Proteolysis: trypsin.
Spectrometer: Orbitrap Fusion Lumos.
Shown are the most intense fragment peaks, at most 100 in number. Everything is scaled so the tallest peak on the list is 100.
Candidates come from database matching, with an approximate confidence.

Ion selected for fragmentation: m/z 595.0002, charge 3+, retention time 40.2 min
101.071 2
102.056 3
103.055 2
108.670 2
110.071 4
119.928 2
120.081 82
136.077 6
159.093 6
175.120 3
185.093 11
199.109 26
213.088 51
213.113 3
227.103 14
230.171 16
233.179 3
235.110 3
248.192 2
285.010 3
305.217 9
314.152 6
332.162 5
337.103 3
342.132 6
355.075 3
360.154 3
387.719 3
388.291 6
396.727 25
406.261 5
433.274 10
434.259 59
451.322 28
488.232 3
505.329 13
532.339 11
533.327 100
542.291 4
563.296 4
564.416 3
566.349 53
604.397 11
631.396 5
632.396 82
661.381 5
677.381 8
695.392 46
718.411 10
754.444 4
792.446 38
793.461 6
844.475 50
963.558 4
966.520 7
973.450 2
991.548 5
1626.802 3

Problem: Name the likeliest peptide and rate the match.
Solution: (+304.21)-EVVPDFPEDK(+304.21) (near certain, 99%)

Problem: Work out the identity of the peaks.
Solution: 533.33 b2; 632.40 b3; 120.08 immonium F; 434.26 b1; 566.35 y2; 213.09 internal-PD; 844.48 b5; 695.39 y3; 792.45 y4; 451.32 y1; 199.11 internal-PE-CO; 396.73 y4++; 227.10 internal-PE; 505.33 a2; 604.40 a3; 185.09 internal-PD-CO; 305.22 whole tag; 677.38 y3-H2O; 342.13 internal-PED; 406.26 a1; 991.55 b6; 360.15 internal-PDF; 387.72 y4-H2O++; 102.06 immonium E
Probable second peptide in the scan: (+304.21)-QVEGVPDLVHVMR/3 at m/z 595.00, with 175.12 y1; 542.29 y4; 718.41 b4; 754.44 y6; 966.52 y8